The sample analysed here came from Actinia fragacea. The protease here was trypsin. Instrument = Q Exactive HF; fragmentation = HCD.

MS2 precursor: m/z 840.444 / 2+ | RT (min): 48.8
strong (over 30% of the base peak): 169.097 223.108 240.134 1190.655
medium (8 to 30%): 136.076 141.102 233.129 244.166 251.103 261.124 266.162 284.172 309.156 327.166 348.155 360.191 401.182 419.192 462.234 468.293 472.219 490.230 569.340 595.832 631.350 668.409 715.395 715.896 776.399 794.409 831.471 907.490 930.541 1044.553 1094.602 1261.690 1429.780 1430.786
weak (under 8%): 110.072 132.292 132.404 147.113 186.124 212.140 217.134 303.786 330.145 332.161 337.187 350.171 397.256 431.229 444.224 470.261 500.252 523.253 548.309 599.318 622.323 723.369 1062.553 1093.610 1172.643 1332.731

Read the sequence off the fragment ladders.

From precursor m/z 840.444 and charge 2+, the neutral mass comes to 1678.873 Da.

With water plus a proton (19.018) as the starting point, the y ladder from the C-terminus reads:
y1 147.113: +128.095 = K
y2 284.172: +137.059 = H
y3 397.256: +113.084 = L/I
y4 468.293: +71.037 = A
y5 569.340: +101.047 = T
y6 668.409: +99.069 = V
y7 831.471: +163.062 = Y
y8 930.541: +99.070 = V
y9 1093.610: +163.069 = Y
y10 1190.655: +97.045 = P
y11 1261.690: +71.035 = A
Delta mass, final y ion to intact peptide (MH+): 418.19 = unidentified residues

From a start of one proton (1.007), the b ions read from the N-terminal end:
b(n) 332.161: +331.154 = unidentified residues
b(n) 419.192: +87.031 = S
b(n) 490.230: +71.038 = A

That gives <331.154>SAPYVYVTALHK; these steps do not settle the rest. L = Leu or Ile.

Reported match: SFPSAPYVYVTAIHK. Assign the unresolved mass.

SFP accounts for the 331.154 gap (calc. 331.153).
Its calculated mass is 1678.872 Da, and the precursor gives 1678.873.

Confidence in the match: very high
Peak labels:
mz,ion
147.113,y1
284.172,y2
397.256,y3
468.293,y4
569.340,y5
668.409,y6
831.471,y7
930.541,y8
1093.610,y9
1190.655,y10
595.832,y10++
1261.690,y11
631.350,y11++
332.161,b3
419.192,b4
490.230,b5
266.162,y2-H2O
1172.643,y10-H2O
401.182,b4-H2O
472.219,b5-H2O
462.234,a5
360.191,internal PYV
431.229,internal APYV
523.253,internal PYVY
622.323,internal PYVYV
723.369,internal PYVYVT
110.072,imm. H
136.076,imm. Y